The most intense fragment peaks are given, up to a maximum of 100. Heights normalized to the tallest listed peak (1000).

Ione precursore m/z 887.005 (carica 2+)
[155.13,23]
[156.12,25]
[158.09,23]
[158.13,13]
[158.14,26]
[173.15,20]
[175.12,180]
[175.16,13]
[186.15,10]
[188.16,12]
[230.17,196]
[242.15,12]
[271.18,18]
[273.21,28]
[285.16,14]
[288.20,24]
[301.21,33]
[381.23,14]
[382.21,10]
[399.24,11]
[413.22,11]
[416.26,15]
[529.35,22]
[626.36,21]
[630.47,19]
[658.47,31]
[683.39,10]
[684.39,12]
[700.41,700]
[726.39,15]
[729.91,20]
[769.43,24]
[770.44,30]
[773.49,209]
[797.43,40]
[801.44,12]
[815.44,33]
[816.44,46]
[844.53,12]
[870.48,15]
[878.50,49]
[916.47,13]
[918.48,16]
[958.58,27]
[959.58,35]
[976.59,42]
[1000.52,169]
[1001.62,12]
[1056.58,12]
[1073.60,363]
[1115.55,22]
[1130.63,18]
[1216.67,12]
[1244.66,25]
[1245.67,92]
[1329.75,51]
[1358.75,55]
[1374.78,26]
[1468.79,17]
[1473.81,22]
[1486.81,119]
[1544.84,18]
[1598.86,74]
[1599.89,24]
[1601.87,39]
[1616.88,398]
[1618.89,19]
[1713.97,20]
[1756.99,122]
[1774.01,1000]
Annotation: y1-17 158.09 | y1 175.12 | cleaved tag 230.17 | int. LQ 242.15 | y2-17 271.18 | a1 273.21 | int. GNL 285.16 | y2 288.20 | b1 301.21 | y3-17 399.24 | int. GNLQ 413.22 | y3 416.26 | y4 529.35 | y5-17 626.36 | a2 630.47 | b2 658.47 | y6-17 683.39 | y6 700.41 | b3 773.49 | y7 815.44 | b4 844.53 | b5 958.58 | y9 1000.52 | b6-17 1056.58 | b6 1073.60 | y10 1115.55 | b7 1130.63 | a8 1216.67 | b8 1244.66 | b10-17 1468.79
Proposed peptide: (tmt)-AK(tmt)DANN(deam)GNLQLR
P(correct): 99%
Modified residues: a TMT 6/10/11-plex tag on the N-terminus, a TMT 6/10/11-plex tag on K2 and deamidation on N6
Molecular formula: C69[13C]8H131N21[15N]2O24
Calculated monoisotopic mass: 1771.9946 Da
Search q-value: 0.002
Species: Homo sapiens
Observed mass: 1771.995 Da
Residues whose order the peaks leave open: none

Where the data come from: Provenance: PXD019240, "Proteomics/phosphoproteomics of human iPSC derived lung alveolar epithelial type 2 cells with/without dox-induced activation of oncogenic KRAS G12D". The biological source of the sample is Homo sapiens. Sample conditions: strain: iPSC line with NKX2-1 GFP and SFTPC tdTomato reporters; material: iPSC-derived alveolar epithelial type 2 cells; genotype: doxycycline-inducible KRAS G12D in AAVS1; extract: whole proteome; tmt mix: doxycycline vs vehicle. Protease for the digest: trypsin. Measurements were performed with Q Exactive HF-X as the instrument. These are deconvoluted peaks, so an ion of higher charge, the precursor included, can appear at its 1+ m/z.